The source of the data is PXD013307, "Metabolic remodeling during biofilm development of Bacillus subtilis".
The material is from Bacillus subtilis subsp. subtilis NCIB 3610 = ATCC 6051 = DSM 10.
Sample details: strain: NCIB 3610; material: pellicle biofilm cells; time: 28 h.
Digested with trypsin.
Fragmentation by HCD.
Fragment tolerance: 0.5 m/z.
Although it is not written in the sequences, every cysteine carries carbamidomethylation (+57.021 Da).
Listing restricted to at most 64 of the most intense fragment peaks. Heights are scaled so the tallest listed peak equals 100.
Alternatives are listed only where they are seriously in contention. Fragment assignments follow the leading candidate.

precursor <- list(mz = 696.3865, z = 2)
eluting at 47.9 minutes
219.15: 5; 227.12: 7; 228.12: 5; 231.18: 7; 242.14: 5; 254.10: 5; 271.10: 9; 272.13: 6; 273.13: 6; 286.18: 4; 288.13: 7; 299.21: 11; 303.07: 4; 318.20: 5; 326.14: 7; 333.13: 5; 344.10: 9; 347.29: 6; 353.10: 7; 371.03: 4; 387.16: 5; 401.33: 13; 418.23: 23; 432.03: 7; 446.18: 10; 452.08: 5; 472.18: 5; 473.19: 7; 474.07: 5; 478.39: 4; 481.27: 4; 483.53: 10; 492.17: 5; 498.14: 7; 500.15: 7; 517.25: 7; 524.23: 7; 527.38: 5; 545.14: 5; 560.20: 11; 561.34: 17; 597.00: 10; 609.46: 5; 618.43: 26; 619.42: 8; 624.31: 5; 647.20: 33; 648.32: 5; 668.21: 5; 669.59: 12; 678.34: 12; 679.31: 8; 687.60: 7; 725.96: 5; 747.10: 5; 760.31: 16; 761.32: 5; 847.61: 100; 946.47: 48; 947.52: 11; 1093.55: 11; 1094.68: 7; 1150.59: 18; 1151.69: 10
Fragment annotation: 303.07 y2 +QR; 473.19 y4 +GL; 560.20 y5 +S; 647.20 y6 +S; 760.31 y7 +L; 847.61 y8 +S; 946.47 y9 +V; 1093.55 y10 +F; 1150.59 y11 +G; 242.14 b3 +AGL; 299.21 b4 +G; 446.18 b5 +F; 545.14 b6 +V; 286.18 y2-NH3; 527.38 b6-H2O; 271.10 a4; 418.23 a5; 517.25 a6; 648.32 y6+i; 761.32 y7+i; 947.52 y9+i; 1094.68 y10+i; 1151.69 y11+i
Candidate: AGLGFVSLSSGLQR
Posterior probability: 0.99
Mods: none; Chemical formula: C61H102N18O19; Precursor error: +1.1 ppm; Backbone bonds with an ion: 9 of 13; Organism: Bacillus subtilis; Order not shown by the fragments: A1-L3, G11-L12, Q13-R14